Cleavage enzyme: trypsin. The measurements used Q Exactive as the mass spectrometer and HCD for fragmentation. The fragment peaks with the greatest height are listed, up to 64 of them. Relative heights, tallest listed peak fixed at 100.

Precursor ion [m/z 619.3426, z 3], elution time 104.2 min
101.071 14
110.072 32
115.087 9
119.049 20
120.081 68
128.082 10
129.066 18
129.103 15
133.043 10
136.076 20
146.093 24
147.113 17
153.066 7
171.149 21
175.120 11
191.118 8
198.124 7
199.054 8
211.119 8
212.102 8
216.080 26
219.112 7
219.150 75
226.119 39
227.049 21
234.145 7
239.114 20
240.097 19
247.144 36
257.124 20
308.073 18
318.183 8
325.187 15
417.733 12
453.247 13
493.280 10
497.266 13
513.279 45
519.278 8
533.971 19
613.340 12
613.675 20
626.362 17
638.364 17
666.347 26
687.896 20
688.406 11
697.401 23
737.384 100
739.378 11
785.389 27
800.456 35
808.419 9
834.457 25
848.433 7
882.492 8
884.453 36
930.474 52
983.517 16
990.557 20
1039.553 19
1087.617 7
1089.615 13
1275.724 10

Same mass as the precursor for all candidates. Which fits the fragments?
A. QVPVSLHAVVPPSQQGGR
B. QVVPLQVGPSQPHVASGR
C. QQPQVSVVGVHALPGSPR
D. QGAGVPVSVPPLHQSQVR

Option C, QQPQVSVVGVHALPGSPR. Series b and y, matched ions: 2 for A, 1 for B, 13 for C and 3 for D.

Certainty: almost certain
Interpreted peaks: a1 at 101.071, imm(H) at 110.072, y1 at 175.120, b2-H2O at 239.114, b2-NH3 at 240.097, b2 at 257.124, internal PQV at 325.187, y8++ at 417.733, internal QPQV at 453.247, y5 at 513.279, y16+++ at 533.971, p-H2O+++ at 613.340, p-NH3+++ at 613.675, y6 at 626.362, y13++ at 638.364, y14++ at 687.896, y7 at 697.401, y16++ at 800.456, y8 at 834.457, y10 at 990.557, y11 at 1089.615, y13 at 1275.724